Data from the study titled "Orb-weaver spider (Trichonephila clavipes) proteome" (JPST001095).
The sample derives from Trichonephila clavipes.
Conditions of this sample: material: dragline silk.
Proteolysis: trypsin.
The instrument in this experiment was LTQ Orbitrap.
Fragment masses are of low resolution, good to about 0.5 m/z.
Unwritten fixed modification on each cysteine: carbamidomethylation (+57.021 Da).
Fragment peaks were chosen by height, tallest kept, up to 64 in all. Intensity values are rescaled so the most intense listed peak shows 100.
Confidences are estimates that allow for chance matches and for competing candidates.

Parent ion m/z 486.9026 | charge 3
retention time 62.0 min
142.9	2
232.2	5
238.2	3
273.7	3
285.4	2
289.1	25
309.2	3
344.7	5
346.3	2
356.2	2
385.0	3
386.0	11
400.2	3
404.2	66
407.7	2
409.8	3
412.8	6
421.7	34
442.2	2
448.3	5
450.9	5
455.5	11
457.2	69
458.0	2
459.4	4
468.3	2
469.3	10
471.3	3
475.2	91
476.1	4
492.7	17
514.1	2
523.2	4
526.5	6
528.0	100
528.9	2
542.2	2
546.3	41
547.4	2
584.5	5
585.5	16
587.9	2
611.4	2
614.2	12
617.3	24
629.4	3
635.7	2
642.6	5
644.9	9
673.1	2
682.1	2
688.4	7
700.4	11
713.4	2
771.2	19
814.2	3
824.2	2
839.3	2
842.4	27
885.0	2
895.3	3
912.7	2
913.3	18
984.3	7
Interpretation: GLGGESGAAAAAAADGGR 40%; else LGGGSDAAAAAAAADGGR 25%; else IGGGSDAAAAAAAADGGR 25%
Fragment annotation (first sequence): 232.2 [y2], 238.2 [y5^2+], 273.7 [y6^2+], 289.1 [y3], 309.2 [y7^2+], 344.7 [y8^2+], 386.0 [b10^2+], 404.2 [y4], 412.8 [b11-H2O^2+], 421.7 [b11^2+], 442.2 [y11-H2O^2+], 448.3 [b12-H2O^2+], 457.2 [b12^2+], 475.2 [y5], 476.1 [y5 13C], 492.7 [b13^2+], 523.2 [y13^2+], 528.0 [b14^2+], 546.3 [y6], 547.4 [y6 13C], 587.9 [y14^2+], 614.2 [b16^2+], 617.3 [y7], 629.4 [b8], 644.9 [y16^2+], 688.4 [y8], 700.4 [b9], 842.4 [b11]